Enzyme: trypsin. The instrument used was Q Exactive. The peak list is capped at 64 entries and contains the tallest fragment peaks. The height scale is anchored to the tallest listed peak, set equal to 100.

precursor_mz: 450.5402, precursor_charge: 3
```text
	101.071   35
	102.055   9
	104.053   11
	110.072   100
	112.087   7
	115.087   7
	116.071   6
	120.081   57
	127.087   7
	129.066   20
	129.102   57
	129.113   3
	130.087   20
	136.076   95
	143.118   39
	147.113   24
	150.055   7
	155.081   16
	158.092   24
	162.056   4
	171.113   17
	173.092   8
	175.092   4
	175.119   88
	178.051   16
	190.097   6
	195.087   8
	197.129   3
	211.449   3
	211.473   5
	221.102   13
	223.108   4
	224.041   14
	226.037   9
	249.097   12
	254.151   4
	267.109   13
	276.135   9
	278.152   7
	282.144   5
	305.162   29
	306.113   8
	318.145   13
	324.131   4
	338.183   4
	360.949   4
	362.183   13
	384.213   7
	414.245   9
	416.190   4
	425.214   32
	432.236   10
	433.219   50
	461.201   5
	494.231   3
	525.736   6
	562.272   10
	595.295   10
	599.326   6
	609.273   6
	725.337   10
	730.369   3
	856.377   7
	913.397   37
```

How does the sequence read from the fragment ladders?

The precursor sits at m/z 450.5402 with charge 3+, so the neutral mass is 1348.599 Da.

y ladder as read from the C-terminus, with water plus a proton (19.018) as the base:
y1 175.119: +156.101 = R
y2 338.183: +163.064 = Y
y3 425.214: +87.031 = S
y4 562.272: +137.058 = H
y5 725.337: +163.065 = Y
y6 856.377: +131.040 = M
y7 913.397: +57.020 = G
MH+ - last y ion: 436.21 = a gap, left open

b-ion series, N-terminus onward, starting at 1.007 (a proton):
b2 171.113: +170.106 = a gap, perhaps A + V, or G + L/I
b? 494.231: +323.118 = a gap, left open

The complement of y 913.397 lies 266.10 from b 171.113: a gap, perhaps E + H

Together the steps give (170.106 Da)(266.10 Da)GMYHSYR, with each open stretch written as its mass.

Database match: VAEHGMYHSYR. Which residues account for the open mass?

- VA: calculated 170.106, observed 170.106
- EH: calculated 266.102, observed 266.10
Total: 1348.598 Da calculated, 1348.599 Da from the precursor.

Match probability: 0.99
Peak identities: Imm-E 102.055 | Imm-M 104.053 | Imm-H 110.072 | Imm-R-NH3 112.087 | Imm-R 129.113 | Imm-Y 136.076 | a2 143.118 | y1-NH3 158.092 | b2 171.113 | y1 175.119 | HG internal 195.087 | EH-H2O internal 249.097 | EH internal 267.109 | b3-H2O 282.144 | EHG internal 324.131 | y2 338.183 | y3 425.214 | b5 494.231 | y8^2 525.736 | y4 562.272 | y5 725.337 | y6 856.377 | y7 913.397